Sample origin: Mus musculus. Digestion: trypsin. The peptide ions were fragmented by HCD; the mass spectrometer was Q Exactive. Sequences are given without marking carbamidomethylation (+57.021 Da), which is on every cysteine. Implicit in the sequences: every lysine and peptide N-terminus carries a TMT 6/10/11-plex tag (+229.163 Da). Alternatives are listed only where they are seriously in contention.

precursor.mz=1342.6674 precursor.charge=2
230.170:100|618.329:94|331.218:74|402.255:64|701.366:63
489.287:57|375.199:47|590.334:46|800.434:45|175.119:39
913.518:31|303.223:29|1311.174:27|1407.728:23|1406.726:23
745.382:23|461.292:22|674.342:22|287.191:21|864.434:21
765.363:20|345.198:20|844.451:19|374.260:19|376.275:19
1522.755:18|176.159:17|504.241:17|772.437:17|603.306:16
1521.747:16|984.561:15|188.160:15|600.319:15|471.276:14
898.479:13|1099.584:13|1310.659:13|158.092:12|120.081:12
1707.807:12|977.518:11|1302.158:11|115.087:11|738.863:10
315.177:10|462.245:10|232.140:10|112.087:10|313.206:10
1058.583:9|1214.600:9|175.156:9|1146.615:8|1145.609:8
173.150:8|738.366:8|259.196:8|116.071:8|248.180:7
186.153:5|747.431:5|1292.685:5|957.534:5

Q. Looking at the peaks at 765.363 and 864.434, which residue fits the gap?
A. It works out to 99.071, which fits valine (V) (residue mass 99.068).

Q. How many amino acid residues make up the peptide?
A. Its length is 23 residues.

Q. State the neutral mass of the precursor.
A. 2683.320 Da; that is (m/z − 1.00728) times 2.

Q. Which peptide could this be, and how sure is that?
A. TASEM[Oxidation]VLADDNFSTIVAAVEE[Methyl]GR
Match probability: 85%

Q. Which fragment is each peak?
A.
immonium R-NH3	112.087
immonium F	120.081
y1-NH3	158.092
y1	175.119
whole tag	230.170
y2	232.140
a1	303.223
b1	331.218
a2	374.260
y3	375.199
b2	402.255
a3	461.292
b3-H2O	471.276
b3	489.287
y4	504.241
a4	590.334
b4-H2O	600.319
y5	603.306
b4	618.329
y6	674.342
b5-CH4SO	701.366
y7	745.382
b5	765.363
b6-CH4SO	800.434
y8	844.451
b6	864.434
b7-CH4SO	913.518
y9	957.534
b7	977.518
b8-CH4SO	984.561
y10	1058.583
b9-CH4SO	1099.584
y11	1145.609
y11 M+1	1146.615
y12	1292.685
precursor-CH4SO^2	1310.659
y13	1406.726
y13 M+1	1407.728
y14	1521.747
y14 M+1	1522.755
y16	1707.807

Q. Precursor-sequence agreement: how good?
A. Expected m/z 1342.6680; deviation -0.4 ppm.